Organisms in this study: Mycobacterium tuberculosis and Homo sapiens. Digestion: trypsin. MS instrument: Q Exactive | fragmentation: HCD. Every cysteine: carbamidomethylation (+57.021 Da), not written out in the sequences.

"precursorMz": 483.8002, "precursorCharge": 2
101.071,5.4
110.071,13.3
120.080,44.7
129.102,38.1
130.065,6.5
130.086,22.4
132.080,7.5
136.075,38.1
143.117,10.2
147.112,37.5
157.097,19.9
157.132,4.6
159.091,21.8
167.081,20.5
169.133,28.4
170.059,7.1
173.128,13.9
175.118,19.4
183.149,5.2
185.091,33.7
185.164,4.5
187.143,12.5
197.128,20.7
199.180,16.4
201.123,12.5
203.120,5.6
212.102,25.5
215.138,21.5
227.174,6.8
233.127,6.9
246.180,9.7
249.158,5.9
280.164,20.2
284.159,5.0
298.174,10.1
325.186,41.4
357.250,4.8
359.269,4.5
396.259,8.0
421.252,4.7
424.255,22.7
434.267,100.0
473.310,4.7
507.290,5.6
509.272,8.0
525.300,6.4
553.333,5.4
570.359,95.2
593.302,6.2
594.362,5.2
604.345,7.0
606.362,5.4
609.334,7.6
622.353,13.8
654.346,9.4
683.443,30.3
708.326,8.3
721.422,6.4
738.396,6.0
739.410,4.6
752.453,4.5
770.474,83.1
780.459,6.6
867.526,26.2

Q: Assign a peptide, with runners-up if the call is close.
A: VPSLPNLVK
Confidence in the match: 0.99
Other possibilities: none close

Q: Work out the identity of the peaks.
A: 129.102 y(1)-H2O, 130.086 y(1)-NH3, 147.112 y(1), 157.097 internal PS-CO, 167.081 internal PS-H2O, 169.133 a(2), 173.128 internal SL-CO, 185.091 internal PS, 197.128 b(2), 201.123 internal SL, 212.102 internal PN, 246.180 y(2), 280.164 internal PSL-H2O, 284.159 b(3), 298.174 internal PSL, 325.186 internal LPN, 424.255 internal PNLV, 434.267 y(8)²⁺, 473.310 y(4), 509.272 internal PSLPN, 553.333 y(5)-NH3, 570.359 y(5), 622.353 internal PSLPNL, 683.443 y(6), 721.422 b(7), 770.474 y(7), 867.526 y(8)

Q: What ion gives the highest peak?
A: It is y(8)²⁺ at m/z 434.267: the last 8 residues (PSLPNLVK), charge 2+.